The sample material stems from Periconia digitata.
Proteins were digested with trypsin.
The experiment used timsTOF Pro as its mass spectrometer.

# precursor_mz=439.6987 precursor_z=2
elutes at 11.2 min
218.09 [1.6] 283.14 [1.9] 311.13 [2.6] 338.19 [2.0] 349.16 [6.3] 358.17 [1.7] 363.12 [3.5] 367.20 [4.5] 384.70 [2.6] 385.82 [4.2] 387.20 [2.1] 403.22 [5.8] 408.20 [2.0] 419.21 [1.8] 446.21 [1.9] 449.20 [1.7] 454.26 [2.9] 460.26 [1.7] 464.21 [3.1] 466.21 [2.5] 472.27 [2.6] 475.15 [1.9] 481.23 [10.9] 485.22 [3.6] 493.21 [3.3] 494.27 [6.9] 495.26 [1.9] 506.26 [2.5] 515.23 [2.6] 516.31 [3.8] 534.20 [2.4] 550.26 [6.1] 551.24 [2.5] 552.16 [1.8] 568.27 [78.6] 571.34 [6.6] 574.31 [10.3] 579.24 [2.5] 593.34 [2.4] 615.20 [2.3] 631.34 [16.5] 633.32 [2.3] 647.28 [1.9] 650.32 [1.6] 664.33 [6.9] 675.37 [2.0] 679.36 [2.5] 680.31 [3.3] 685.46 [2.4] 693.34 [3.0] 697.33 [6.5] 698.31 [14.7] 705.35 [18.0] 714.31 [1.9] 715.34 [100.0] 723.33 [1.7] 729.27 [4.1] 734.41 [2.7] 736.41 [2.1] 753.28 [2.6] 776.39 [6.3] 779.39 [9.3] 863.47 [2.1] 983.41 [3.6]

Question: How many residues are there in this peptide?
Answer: Peptide length = 7 residues.

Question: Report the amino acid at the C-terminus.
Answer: That is lysine (K).

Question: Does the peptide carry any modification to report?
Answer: The answer is no.

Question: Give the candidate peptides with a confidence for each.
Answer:
1. YFSNYGK | 0.98

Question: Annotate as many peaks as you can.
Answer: 358.17 -> y6(2+); 367.20 -> y3; 464.21 -> y4-NH3; 481.23 -> y4; 550.26 -> y5-H2O; 551.24 -> y5-NH3; 568.27 -> y5; 697.33 -> y6-H2O; 698.31 -> y6-NH3; 715.34 -> y6

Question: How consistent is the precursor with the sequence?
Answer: Theoretical m/z 439.7058; mass error -16.1 ppm.